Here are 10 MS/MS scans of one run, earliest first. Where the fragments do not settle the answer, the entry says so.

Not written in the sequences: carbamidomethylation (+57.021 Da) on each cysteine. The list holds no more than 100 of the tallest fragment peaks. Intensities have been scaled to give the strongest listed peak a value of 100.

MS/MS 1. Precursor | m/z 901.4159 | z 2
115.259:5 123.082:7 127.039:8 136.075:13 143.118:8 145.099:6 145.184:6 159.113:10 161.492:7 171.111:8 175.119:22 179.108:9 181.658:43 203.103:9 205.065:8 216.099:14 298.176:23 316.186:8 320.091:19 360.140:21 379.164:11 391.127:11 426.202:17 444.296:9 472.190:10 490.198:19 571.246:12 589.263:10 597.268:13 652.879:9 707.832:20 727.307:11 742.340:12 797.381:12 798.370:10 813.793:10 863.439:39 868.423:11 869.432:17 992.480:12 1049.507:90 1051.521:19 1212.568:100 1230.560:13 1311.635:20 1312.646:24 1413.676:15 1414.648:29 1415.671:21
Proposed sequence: VADGM[+15.9949]VYGEGSSGMGVLR picked at isotope +1
P(correct): 0.90
Mods: oxidation on M5
Chemical formula: C74H121N21O27S2
Theoretical neutral mass: 1799.8182 Da
Bond coverage: 8 of 17
Species: Mycobacterium tuberculosis
Measured neutral mass: 1800.817 Da (M+1 peak)
Order taken from the database: V1-A2, D3-M5, G10-M14, G15-L17
Peak assignments:
  136.075 immonium Y
  143.118 a2+
  171.111 b2+
  175.119 y1+
  205.065 internal-GM[+15.9949]
  320.091 internal-DGM[+15.9949]
  391.127 internal-ADGM[+15.9949]
  444.296 y4+
  472.190 b5-H2O+
  490.198 b5+
  571.246 b6-H2O+
  589.263 b6+
  863.439 y9+
  992.480 y10+
  1049.507 y11+
  1212.568 y12+
  1311.635 y13+
  1312.646 y13+ isotope

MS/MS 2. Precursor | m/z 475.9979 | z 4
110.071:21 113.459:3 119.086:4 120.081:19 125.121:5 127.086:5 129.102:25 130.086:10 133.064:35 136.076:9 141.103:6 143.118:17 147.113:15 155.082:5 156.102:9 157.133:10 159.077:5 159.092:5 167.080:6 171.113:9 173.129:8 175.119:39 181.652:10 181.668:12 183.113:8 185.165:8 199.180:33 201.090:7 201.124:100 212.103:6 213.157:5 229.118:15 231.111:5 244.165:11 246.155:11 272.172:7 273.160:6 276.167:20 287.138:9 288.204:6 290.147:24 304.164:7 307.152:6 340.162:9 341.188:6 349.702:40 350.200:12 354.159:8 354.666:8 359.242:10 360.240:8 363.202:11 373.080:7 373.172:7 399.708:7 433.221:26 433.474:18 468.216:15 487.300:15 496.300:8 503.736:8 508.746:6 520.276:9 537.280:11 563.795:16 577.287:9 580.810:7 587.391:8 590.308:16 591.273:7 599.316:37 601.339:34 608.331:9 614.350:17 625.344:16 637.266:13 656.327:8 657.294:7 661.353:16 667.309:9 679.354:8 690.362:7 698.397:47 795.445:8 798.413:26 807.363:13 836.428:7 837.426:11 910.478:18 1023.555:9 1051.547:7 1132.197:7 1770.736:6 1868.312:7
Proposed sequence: VAPGGDATAHLDAVEAHLR picked at isotope +1
P(correct): 0.90
Mods: none
Chemical formula: C81H130N26O27
Theoretical neutral mass: 1898.9599 Da
Bond coverage: 9 of 18
Species: Mycobacterium tuberculosis
Measured neutral mass: 1899.962 Da (M+1 peak)
Order taken from the database: V1-A2, P3-A9, A13-V14, A16-H17
Peak assignments:
  110.071 immonium H
  143.118 a2+
  171.113 b2+
  175.119 y1+
  288.204 y2+
  304.164 y8+++
  433.221 y17++++
  433.474 y17++++ isotope
  496.300 y4+
  577.287 y17+++
  580.810 y10++
  625.344 y5+
  795.445 y7+
  910.478 y8+
  1023.555 y9+

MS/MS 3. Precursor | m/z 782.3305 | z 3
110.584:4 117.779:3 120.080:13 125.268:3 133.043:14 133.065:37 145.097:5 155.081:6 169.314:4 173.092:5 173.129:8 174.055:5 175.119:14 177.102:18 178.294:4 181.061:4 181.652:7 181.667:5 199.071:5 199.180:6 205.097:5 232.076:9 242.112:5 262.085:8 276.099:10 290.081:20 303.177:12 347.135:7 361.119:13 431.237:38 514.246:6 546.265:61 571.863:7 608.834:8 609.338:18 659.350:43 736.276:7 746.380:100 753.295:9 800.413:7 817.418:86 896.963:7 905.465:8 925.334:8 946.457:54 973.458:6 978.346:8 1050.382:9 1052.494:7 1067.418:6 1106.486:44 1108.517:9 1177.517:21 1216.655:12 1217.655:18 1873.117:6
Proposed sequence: GFDNW[+3.9949]EGDAATACEASLDQQR
P(correct): 0.85
Mods: oxidation to kynurenine on W5
Chemical formula: C95H141N29O39S
Theoretical neutral mass: 2343.9662 Da
Bond coverage: 14 of 20
Species: Mycobacterium tuberculosis
Measured neutral mass: 2343.970 Da
Order taken from the database: G1-F2, D3-E6, G7-D8
Peak assignments:
  120.080 immonium F
  133.043 immonium C(cam)
  145.097 internal-AT-CO
  155.081 internal-AT-H2O
  173.092 internal-AT
  175.119 y1+
  177.102 a2+
  205.097 b2+
  232.076 internal-AC
  262.085 internal-CE-CO
  290.081 internal-CE
  303.177 y2+
  361.119 internal-ACE
  431.237 y3+
  546.265 y4+
  659.350 y5+
  746.380 y6+
  753.295 b6+
  817.418 y7+
  925.334 b8+
  946.457 y8+
  978.346 b9-H2O+
  1050.382 b10-NH3+
  1067.418 b10+
  1106.486 y9+
  1177.517 y10+

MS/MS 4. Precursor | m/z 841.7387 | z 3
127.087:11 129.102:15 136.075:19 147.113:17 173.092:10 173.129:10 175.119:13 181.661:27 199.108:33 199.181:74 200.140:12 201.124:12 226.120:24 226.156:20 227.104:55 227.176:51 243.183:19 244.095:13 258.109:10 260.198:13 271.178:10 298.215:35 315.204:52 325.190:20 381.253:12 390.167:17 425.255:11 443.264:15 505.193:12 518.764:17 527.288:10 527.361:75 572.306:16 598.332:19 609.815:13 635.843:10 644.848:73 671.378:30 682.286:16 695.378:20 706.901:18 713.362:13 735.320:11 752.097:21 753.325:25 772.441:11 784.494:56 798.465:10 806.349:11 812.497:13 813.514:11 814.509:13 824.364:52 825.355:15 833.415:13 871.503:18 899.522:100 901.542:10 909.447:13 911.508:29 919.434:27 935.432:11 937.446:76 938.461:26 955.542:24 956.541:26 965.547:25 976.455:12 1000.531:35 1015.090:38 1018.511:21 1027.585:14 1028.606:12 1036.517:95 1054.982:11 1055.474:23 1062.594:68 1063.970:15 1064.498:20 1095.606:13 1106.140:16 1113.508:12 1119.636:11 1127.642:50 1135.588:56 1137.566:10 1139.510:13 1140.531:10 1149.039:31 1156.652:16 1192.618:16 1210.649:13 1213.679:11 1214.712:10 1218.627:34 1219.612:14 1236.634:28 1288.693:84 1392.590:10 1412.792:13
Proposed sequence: LIAVQENDSDESSLTDLVEQPAK with a sodium ion in place of a proton (+21.982 Da) (unlocalised)
P(correct): 0.40
Measured neutral mass: 2522.194 Da
Peak assignments:
  129.102 y1-H2O+
  147.113 y1+
  199.181 a2+
  200.140 y2-H2O+
  201.124 y2-NH3+
  227.176 b2+
  298.215 b3+
  315.204 y3+
  425.255 y4-H2O+
  443.264 y4+
  572.306 y5+
  671.378 y6+
  935.432 y17++
  1000.531 y9+
  1054.982 y19-H2O++
  1055.474 y19-NH3++
  1063.970 y19++
  1095.606 y10-H2O+
  1113.508 y20++
  1140.531 y21-NH3++
  1149.039 y21++
  1392.590 b13-H2O+

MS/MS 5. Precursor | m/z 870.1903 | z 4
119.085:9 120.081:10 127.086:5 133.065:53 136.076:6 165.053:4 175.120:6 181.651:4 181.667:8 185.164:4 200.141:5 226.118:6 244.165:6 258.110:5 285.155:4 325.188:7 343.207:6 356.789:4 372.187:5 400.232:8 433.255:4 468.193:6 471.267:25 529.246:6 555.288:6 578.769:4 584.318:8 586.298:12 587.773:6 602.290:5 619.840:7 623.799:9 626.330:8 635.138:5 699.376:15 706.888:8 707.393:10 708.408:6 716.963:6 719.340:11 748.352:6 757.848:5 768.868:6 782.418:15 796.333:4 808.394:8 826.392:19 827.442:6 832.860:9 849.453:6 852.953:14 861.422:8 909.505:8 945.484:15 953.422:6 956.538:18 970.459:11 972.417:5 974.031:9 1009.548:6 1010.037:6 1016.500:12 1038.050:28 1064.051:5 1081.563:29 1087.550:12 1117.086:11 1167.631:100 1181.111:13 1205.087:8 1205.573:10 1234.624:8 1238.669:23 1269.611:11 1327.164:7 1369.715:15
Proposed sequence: IDRPSENASFGAASGAELPRPVADELQLDAPAGR
P(correct): 0.99
Mods: none
Chemical formula: C148H237N45O52
Theoretical neutral mass: 3476.7284 Da
Bond coverage: 19 of 33
Species: Mycobacterium tuberculosis
Measured neutral mass: 3476.732 Da
Order taken from the database: I1-S5, E6-S9, P19-D24, P31-G33
Peak assignments:
  120.081 immonium F
  175.120 y1+
  226.118 internal-PAG
  258.110 internal-GAE
  285.155 b5++
  400.232 y4+
  471.267 y5+
  578.769 b11-H2O++
  586.298 y6+
  587.773 b11++
  699.376 y7+
  757.848 b16-NH3++
  827.442 y8+
  852.953 y16++
  909.505 y17++
  953.422 b9-NH3+
  970.459 b9+
  974.031 y18++
  1009.548 y19++
  1038.050 y20++
  1081.563 y21++
  1117.086 y22++
  1181.111 y24++
  1205.087 b24++
  1269.611 b25++

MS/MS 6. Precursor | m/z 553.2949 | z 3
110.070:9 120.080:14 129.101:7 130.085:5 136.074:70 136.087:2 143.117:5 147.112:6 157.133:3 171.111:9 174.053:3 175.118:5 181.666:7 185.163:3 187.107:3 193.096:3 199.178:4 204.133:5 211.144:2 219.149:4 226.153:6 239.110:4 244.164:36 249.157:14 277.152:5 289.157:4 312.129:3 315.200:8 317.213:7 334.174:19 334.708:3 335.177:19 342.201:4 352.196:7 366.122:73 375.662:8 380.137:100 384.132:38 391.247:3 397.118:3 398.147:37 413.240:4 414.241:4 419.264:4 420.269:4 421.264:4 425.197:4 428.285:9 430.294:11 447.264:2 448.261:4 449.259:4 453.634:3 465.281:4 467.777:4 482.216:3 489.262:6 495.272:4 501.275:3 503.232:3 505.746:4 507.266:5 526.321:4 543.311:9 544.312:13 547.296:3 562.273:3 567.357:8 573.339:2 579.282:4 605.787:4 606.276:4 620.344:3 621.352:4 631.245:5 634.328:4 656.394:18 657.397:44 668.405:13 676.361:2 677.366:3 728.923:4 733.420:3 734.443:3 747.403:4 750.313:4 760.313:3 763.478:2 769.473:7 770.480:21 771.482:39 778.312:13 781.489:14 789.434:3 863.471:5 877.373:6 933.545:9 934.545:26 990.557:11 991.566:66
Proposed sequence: SSHTW[+31.9898]FVLTHLLGK
P(correct): 0.40
Measured neutral mass: 1656.863 Da
Peak assignments:
  110.070 immonium H
  120.080 immonium F
  129.101 y1-H2O+
  130.085 y1-NH3+
  147.112 y1+
  187.107 y2-NH3+
  204.133 y2+
  312.129 b3+
  317.213 y3+
  334.708 y6++
  391.247 y7++
  430.294 y4+
  495.272 y12+++
  567.357 y5+
  605.787 b10-H2O++
  631.245 b5+
  668.405 y6+
  750.313 a6+
  763.478 y7-H2O+
  778.312 b6+
  781.489 y7+
  877.373 b7+

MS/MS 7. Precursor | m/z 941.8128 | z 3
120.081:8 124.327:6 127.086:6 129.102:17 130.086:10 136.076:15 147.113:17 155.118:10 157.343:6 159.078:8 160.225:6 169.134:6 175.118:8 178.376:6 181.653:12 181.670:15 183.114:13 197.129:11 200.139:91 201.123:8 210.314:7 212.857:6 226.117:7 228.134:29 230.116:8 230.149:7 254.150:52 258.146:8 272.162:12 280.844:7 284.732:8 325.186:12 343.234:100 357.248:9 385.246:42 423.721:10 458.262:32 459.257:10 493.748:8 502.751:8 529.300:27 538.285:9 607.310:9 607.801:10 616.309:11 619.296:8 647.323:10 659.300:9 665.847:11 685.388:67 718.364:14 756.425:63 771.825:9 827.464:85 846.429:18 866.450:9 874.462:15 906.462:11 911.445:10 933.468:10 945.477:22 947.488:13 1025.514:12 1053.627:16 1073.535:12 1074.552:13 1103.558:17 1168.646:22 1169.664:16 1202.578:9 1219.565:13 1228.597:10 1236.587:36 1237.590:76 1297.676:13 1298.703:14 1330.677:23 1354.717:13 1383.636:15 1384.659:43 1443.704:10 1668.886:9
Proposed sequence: NLQTAEIYASHEALVLDYERAM[+15.9949]LR picked at isotope +1
P(correct): 0.45
Measured neutral mass: 2822.417 Da (M+1 peak)
Peak assignments:
  136.076 immonium Y
  175.118 y1+
  200.139 a2+
  228.134 b2+
  866.450 y14++
  933.468 b8+
  945.477 y16++
  1073.535 b10-H2O+
  1074.552 y18-H2O++
  1228.597 b11+

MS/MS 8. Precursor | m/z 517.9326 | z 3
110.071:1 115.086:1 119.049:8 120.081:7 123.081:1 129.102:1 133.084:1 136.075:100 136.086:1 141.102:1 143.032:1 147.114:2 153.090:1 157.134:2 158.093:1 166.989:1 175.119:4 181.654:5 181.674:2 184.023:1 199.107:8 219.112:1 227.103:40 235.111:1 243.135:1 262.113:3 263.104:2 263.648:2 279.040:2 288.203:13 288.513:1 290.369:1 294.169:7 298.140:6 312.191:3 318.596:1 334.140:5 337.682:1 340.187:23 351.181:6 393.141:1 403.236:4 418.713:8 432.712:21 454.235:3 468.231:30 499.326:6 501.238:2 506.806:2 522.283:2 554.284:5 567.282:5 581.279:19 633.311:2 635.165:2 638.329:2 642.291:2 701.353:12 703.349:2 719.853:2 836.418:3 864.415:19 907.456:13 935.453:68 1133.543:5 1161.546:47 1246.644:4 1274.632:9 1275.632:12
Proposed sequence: unidentified
Measured neutral mass: 1550.776 Da

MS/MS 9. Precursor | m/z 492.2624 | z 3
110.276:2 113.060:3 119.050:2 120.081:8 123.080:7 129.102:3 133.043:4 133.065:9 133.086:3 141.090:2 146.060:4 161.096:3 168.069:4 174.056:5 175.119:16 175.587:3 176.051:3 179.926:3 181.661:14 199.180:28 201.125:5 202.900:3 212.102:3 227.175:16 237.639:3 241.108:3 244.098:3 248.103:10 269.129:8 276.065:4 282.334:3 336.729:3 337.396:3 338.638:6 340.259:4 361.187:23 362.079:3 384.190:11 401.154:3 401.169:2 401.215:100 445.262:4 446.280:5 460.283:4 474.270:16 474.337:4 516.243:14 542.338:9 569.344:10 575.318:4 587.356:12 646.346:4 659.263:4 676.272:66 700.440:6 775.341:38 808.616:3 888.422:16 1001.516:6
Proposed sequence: LLGW[+3.9949]LLVCDPER
P(correct): 0.90
Mods: oxidation to kynurenine on W4
Chemical formula: C66H107N17O19S
Theoretical neutral mass: 1473.7650 Da
Bond coverage: 8 of 11
Species: Mycobacterium tuberculosis
Measured neutral mass: 1473.765 Da
Order taken from the database: G3-W4, P10-E11
Peak assignments:
  133.043 immonium C(cam)
  175.119 y1+
  199.180 a2+
  227.175 b2+
  248.103 internal-GW[+3.9949]
  276.065 internal-CD
  338.638 y5++
  361.187 internal-LGW[+3.9949]
  384.190 y3-NH3+
  401.215 y3+
  446.280 a4+
  474.270 b4+
  516.243 y4+
  569.344 b5-H2O+
  587.356 b5+
  676.272 y5+
  700.440 b6+
  775.341 y6+
  888.422 y7+
  1001.516 y8+

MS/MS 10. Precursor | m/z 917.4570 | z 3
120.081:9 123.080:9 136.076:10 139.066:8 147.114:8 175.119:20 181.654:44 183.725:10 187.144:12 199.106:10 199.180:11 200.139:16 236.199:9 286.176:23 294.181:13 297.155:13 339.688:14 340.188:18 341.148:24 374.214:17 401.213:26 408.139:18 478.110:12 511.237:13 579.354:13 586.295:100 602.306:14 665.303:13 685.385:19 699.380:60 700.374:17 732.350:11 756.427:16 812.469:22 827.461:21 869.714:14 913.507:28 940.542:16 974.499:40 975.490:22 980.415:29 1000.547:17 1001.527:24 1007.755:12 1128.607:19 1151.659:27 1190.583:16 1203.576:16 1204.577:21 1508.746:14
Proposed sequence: AGNPVGSSYLSEASGLMQSTILPDAQR picked at isotope +1
P(correct): 0.90
Mods: none
Chemical formula: C116H189N33O42S
Theoretical neutral mass: 2748.3389 Da
Bond coverage: 8 of 26
Species: Mycobacterium tuberculosis
Measured neutral mass: 2749.349 Da (M+1 peak)
Order taken from the database: A1-M17, P23-D24, A25-Q26
Peak assignments:
  136.076 immonium Y
  175.119 y1+
  374.214 y3+
  586.295 y5+
  699.380 y6+
  812.469 y7+
  913.507 y8+
  1000.547 y9+
  1128.607 y10+

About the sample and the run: Sample species: Mycobacterium tuberculosis H37Rv. The study uses induction of the ribosome-stalling toxin VapC4 in Mycobacterium tuberculosis to find newly synthesized proteins and help annotate open reading frames. A vapC4 expression plasmid was induced (or not) with anhydrotetracycline in a parental strain and a vapBC4 deletion strain, and nascent proteins were labelled and enriched. Cultures induced with anhydrotetracycline 36 h, labelled with azidohomoalanine 12 h; newly synthesized proteins captured on alkyne click-chemistry resin, on-column trypsin digestion; label-free LC-MS/MS on Orbitrap Eclipse. Digestion of the proteins employed trypsin. These spectra were measured on Orbitrap Eclipse.